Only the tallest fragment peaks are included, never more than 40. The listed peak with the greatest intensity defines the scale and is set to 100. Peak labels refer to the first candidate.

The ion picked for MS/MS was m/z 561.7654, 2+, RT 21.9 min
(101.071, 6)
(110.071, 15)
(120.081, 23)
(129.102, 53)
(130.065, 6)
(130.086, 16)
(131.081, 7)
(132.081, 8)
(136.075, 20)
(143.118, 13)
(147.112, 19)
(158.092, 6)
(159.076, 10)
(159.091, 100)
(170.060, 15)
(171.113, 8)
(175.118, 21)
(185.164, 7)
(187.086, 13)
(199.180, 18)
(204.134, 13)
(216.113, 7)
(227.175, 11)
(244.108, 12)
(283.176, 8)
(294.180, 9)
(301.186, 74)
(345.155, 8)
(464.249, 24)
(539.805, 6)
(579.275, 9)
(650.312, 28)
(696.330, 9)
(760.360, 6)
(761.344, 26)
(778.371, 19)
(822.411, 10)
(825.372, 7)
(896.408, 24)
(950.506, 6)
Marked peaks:
* 159.09 = immonium W
* 301.19 = y3
* 129.10 = y1-H2O
* 650.31 = y6
* 761.34 = y7-NH3
* 464.25 = y4
* 136.08 = immonium Y
* 147.11 = y1
* 778.37 = y7
* 130.09 = y1-NH3
* 204.13 = y2
* 244.11 = int GW
* 159.08 = b2
* 579.28 = y5
* 345.16 = b3
* 283.18 = y3-H2O
* 216.11 = int GW-CO
* 131.08 = a2
* 101.07 = immonium Q
* 760.36 = y7-H2O
Possible sequences:
1) TGWQADYPGK, probability 99%
Precursor error: +1.8 ppm
Matched intensity: 67%
Cleavages seen: 8 of 9
Neutral mass: 1121.516 Da

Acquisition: Proteins were subjected to digestion with trypsin.